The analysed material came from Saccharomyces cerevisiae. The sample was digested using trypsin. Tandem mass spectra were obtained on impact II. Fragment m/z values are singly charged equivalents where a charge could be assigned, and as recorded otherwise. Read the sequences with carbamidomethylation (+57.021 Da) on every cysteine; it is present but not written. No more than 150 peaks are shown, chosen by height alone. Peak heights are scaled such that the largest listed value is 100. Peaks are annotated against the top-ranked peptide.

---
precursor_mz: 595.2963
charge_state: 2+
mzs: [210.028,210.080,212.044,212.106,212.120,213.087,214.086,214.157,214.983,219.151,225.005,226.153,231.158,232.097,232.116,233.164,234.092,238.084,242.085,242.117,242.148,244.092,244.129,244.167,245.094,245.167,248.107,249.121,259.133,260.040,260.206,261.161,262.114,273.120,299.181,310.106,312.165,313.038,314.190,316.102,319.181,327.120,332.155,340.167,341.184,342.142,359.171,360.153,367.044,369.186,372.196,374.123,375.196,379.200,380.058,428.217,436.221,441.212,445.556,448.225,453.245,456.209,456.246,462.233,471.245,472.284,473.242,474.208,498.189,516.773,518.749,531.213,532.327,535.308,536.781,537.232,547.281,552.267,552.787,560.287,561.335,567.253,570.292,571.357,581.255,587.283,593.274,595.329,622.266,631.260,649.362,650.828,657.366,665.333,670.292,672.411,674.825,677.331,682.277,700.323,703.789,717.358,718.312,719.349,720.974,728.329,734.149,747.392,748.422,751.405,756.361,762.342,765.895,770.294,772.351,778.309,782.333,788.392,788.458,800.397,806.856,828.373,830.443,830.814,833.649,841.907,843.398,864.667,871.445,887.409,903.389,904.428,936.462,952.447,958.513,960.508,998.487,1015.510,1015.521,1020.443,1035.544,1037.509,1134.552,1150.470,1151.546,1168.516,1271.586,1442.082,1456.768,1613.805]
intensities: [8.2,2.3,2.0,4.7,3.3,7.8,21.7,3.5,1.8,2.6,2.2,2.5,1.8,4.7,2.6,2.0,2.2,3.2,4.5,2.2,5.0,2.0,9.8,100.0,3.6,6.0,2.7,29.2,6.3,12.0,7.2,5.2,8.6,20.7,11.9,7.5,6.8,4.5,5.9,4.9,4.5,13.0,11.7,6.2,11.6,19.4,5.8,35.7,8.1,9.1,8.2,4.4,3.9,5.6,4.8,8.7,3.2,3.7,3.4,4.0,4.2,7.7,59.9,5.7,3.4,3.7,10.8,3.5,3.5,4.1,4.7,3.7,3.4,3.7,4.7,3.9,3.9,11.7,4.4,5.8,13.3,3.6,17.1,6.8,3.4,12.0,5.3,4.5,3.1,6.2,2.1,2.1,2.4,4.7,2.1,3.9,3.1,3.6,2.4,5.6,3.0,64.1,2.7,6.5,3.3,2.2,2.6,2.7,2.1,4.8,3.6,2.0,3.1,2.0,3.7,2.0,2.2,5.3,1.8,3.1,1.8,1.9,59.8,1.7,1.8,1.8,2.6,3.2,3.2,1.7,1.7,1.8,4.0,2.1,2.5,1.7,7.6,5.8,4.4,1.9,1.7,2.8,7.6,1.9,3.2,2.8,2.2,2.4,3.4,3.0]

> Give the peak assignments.
- 244.167: y_2 +PK
- 456.246: y_4 +PD
- 570.292: y_5 +N
- 717.358: y_6 +F
- 830.443: y_7 +I
- 958.513: y_8 +Q
- 1015.521: y_9 +G
- 232.097: b_3 +SSG
- 360.153: b_4 +Q
- 473.242: b_5 +I
- 341.184: y_3-H2O
- 700.323: y_6-NH3
- 471.245: y_8-NH3++
- 998.487: y_9-NH3
- 214.086: b_3-H2O
- 342.142: b_4-H2O
- 456.209: b_5-NH3
- 212.106: internal NP
- 213.087: internal PD
- 233.164: internal IF-CO
- 261.161: internal IF
- 273.120: internal SGQ
- 359.171: internal FNP

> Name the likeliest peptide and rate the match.
SSGQIFNPDPK (99%)

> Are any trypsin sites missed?
Missed cleavages: none.

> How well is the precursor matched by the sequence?
Since the calculated m/z is 595.2960, the error works out to +0.5 ppm.

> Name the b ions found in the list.
b3, b4 and b5.

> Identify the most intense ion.
m/z 244.167: y_2, the last 2 residues (PK), charge 1+.